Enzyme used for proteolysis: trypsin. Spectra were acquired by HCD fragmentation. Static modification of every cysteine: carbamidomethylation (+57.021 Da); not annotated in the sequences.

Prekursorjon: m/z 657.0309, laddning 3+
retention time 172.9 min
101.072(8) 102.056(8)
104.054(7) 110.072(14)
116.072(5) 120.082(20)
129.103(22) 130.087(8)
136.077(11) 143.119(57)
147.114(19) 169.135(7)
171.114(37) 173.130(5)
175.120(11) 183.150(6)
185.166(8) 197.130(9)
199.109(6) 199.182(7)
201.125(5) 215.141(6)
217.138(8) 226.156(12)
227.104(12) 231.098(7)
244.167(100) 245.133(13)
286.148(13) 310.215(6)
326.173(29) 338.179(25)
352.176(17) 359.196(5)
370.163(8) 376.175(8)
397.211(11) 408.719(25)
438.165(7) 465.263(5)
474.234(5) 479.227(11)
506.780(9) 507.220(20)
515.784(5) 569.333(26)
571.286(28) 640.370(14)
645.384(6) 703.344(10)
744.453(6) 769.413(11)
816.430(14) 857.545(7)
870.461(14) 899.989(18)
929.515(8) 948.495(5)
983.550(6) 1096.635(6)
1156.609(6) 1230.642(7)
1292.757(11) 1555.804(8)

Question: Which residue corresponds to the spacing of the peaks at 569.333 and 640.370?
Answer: The step is 71.037; alanine (A) has residue mass 71.037 and matches it.

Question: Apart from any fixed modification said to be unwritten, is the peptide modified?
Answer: Yes. Present: deamidation on N16.

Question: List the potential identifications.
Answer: VAPEEHPILLTEAPLN(deam)PK, probability 0.99

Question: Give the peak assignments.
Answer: 102.06: Imm-E; 110.07: Imm-H; 129.10: y1-H2O; 130.09: y1-NH3; 143.12: a2; 147.11: y1; 171.11: b2; 197.13: int(LT-H2O); 199.11: int(PE-CO); 215.14: int(LT); 226.16: y2-H2O; 227.10: int(PE); 231.10: int(TE); 244.17: y2; 326.17: int(PLN(deam)); 359.20: y3; 397.21: b4; 569.33: y5; 640.37: y6; 703.34: int(PEEHPI); 769.41: y7; 870.46: y8; 899.99: y16^2; 983.55: y9; 1096.64: y10